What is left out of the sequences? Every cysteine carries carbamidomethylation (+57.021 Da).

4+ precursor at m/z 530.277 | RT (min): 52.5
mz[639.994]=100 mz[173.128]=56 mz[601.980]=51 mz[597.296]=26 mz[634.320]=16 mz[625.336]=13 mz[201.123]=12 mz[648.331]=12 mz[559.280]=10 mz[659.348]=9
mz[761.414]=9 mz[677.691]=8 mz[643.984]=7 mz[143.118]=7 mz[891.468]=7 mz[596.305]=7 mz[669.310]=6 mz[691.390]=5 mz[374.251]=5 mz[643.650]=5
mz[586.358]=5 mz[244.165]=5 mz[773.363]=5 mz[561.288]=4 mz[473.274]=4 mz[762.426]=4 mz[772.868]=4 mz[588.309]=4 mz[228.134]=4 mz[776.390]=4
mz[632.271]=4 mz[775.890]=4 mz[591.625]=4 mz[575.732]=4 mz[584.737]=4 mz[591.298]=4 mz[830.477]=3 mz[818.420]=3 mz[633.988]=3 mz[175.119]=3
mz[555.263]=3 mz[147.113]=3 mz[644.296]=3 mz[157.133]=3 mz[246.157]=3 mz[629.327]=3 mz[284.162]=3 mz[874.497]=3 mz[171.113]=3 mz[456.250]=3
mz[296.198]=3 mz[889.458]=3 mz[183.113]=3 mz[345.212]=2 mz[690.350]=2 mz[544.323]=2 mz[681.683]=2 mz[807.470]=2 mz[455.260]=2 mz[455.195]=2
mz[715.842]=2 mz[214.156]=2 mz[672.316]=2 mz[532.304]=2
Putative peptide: SLNPRWDGERLYQEARK
Est. probability: 99%
Mods: none
Matched intensity: 57%
Protein: Myeloperoxidase (MPO, P05164)
Residues: 432-448
Neutral mass: 2117.079 Da
Residues whose order the peaks leave open: P4-R5, W6-D7, G8-E9, R10-E14, A15-R16
Interpreted peaks:
147.113: y1
173.128: a2
183.113: b2-H2O
201.123: b2
228.134: int(LN)
374.251: y3
532.304: y8++
588.309: y9-NH3++
597.296: b10-H2O++
601.980: y14+++
625.336: y10++
639.994: y15+++
677.691: y16+++
775.890: y12++
776.390: y12++ M+1

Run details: This one is from Homo sapiens. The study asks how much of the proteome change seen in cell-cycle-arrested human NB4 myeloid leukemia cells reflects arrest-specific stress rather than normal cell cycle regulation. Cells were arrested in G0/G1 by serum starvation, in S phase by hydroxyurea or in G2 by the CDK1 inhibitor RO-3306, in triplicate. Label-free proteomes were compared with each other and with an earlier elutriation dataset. Experimental condition: strain: NB4; material: cells; medium: RPMI-1640; method: label-free nanoLC-MS/MS, Q Exactive, Top10 HCD. Proteolysis was carried out with trypsin. MS/MS fragmentation: HCD.